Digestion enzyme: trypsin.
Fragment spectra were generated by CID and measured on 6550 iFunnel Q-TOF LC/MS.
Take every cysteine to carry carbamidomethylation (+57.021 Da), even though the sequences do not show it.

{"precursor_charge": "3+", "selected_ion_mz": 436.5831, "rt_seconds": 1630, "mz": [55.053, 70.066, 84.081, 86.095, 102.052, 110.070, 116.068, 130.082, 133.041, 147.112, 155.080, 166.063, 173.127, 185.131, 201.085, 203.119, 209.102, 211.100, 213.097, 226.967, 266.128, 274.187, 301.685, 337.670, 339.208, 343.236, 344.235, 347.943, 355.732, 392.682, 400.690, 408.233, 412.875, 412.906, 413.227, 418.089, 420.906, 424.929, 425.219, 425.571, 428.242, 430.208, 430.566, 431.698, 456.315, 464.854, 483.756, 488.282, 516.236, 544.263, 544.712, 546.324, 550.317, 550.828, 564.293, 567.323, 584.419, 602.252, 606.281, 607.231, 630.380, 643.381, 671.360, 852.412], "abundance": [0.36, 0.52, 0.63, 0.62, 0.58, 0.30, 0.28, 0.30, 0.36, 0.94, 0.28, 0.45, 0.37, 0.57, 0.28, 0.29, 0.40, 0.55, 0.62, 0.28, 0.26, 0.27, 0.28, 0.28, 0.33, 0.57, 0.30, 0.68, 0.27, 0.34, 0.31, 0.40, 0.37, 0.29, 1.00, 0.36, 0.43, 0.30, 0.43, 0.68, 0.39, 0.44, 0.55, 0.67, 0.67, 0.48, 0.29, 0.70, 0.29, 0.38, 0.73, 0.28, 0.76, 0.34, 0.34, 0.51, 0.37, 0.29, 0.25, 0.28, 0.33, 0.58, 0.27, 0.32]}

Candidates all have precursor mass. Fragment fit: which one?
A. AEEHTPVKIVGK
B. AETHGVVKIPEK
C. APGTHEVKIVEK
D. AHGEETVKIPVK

Choice D (AHGEETVKIPVK). The counts of b and y ions that match are 2 for A, 2 for B, 1 for C and 8 for D.

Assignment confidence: confident
Ion assignments:
* 70.066 = imm. P
* 84.081 = imm. K-NH3
* 86.095 = imm. L/I
* 110.070 = imm. H
* 147.112 = y(1)
* 209.102 = b(2)
* 266.128 = b(3)
* 343.236 = y(3)
* 456.315 = y(4)
* 550.317 = y(10) 2+
* 584.419 = y(5)
* 852.412 = b(8)